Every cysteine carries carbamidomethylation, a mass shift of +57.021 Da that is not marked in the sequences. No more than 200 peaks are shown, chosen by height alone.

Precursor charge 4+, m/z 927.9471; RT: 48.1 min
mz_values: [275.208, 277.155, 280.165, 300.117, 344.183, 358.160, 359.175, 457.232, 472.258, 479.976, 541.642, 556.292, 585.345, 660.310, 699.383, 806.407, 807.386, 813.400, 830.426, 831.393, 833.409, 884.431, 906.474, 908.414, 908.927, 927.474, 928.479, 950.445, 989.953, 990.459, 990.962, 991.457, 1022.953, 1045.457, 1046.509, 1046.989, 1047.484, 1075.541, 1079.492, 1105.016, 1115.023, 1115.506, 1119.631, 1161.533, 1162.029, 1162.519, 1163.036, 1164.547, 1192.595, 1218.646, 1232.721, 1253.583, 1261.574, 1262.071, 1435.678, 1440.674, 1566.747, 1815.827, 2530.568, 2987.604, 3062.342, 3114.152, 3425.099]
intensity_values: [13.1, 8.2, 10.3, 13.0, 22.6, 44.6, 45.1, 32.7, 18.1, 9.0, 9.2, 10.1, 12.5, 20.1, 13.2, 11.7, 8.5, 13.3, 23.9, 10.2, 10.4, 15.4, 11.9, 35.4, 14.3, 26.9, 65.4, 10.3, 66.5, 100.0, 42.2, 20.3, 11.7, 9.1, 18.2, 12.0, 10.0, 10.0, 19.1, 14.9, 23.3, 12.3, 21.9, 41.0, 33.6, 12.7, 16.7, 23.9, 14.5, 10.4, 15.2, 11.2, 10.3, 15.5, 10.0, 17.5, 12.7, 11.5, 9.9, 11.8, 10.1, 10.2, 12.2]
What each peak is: y16(2+) iso1 990.459, y16(2+) 989.953, b3 359.175, int IDE 358.160, y16(2+) iso2 990.962, y19(2+) 1161.533, y19(2+) iso1 1162.029, int IDDL 457.232, b7 830.426, y16(2+) iso3 991.457, y16(3+) 660.310, y17(2+) 1046.509, b4 472.258, y21(2+) iso1 1262.071, y9 1192.595, b7-17 813.400, b6 699.383, y2 275.208, int PDS 300.117, b5 585.345, y6 806.407, y21(2+) 1261.574, y13-18(2+) 831.393, y11 1435.678
Sequences that fit: {"MNLILNMIDESIDDLPDSIMNEEEKCEEIKK": "90%"}
Molecular formula: C155H258N38O58S4 | Calculated monoisotopic mass: 3707.7290 Da | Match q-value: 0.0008 | Precursor neutral mass: 3707.759 Da

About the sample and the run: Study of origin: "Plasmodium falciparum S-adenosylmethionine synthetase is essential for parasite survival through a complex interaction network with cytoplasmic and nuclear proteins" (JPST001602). Experimental condition: organism: Plasmodium falciparum; strain: NF54; extract: streptavidin pull-down of biotinylated proteins; method: nanoLC-MS/MS Orbitrap Exploris 480 DDA positive mode. Proteolysis: trypsin. Fragmentation technique: HCD.